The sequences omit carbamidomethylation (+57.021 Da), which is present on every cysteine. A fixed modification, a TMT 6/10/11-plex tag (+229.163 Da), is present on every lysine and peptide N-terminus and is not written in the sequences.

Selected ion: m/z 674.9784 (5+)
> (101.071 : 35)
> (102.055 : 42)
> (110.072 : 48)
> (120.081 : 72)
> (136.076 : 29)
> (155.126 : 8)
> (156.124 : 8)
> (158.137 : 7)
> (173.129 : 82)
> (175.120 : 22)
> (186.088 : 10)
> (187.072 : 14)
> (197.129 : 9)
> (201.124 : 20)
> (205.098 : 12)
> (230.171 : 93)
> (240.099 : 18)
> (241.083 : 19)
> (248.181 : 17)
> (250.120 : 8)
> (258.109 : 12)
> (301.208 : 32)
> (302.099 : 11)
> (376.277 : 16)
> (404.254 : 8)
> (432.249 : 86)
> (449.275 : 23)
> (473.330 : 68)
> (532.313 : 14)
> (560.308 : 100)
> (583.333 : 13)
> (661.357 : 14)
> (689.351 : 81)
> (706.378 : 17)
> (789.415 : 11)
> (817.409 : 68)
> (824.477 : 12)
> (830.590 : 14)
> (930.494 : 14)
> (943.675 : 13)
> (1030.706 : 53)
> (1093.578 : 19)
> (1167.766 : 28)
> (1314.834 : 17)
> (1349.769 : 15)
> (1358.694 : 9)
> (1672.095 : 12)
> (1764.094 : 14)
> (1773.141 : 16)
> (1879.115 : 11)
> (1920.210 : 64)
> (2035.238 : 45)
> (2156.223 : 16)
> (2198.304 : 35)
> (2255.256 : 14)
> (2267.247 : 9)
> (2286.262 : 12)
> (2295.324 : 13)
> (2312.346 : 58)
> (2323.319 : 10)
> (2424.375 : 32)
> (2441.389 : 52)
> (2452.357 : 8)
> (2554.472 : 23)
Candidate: AMQEQLENYDFTKFHSLKPK - 0.99
Modified residues: only the fixed ones | Calculated monoisotopic mass: 3369.8567 Da | Precursor error: -0.3 ppm | Explained intensity: 80% | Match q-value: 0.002 | Source protein: EH domain-containing protein 4 (EHD4, Q9H223) | Taxon: Homo sapiens | Precursor neutral mass: 3369.856 Da
Peak identities:
| m/z | ion |
|---|---|
| 376.277 | y_1 |
| 473.330 | y_2 |
| 830.590 | y_3 |
| 943.675 | y_4 |
| 1030.706 | y_5 |
| 1167.766 | y_6 |
| 1314.834 | y_7 |
| 1672.095 | y_8 |
| 1773.141 | y_9 |
| 1920.210 | y_10 |
| 2035.238 | y_11 |
| 2198.304 | y_12 |
| 2312.346 | y_13 |
| 2441.389 | y_14 |
| 2554.472 | y_15 |
| 301.208 | b_1 |
| 432.249 | b_2 |
| 560.308 | b_3 |
| 689.351 | b_4 |
| 817.409 | b_5 |
| 930.494 | b_6 |
| 2295.324 | y_13-NH3 |
| 2424.375 | y_14-NH3 |
| 404.254 | a_2 |
| 532.313 | a_3 |
| 661.357 | a_4 |
| 789.415 | a_5 |
| 173.129 | int(SL-CO) |
| 201.124 | int(SL) |
| 240.099 | int(QE-H2O) |
| 258.109 | int(QE) |
| 101.071 | imm(Q) |
| 102.055 | imm(E) |
| 110.072 | imm(H) |
| 120.081 | imm(F) |
| 136.076 | imm(Y) |
| 230.171 | intact tag |

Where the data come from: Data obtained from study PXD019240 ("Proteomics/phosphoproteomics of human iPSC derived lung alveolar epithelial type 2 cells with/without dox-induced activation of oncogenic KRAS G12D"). The sample comes from Homo sapiens. Experimental condition: strain: iPSC line with NKX2-1 GFP and SFTPC tdTomato reporters; material: iPSC-derived alveolar epithelial type 2 cells; genotype: doxycycline-inducible KRAS G12D in AAVS1; extract: whole proteome; tmt mix: doxycycline vs vehicle. Digestion of the proteins employed trypsin. The measurements were made on Q Exactive HF-X. The software merged each recognised isotope cluster into one peak at charge 1.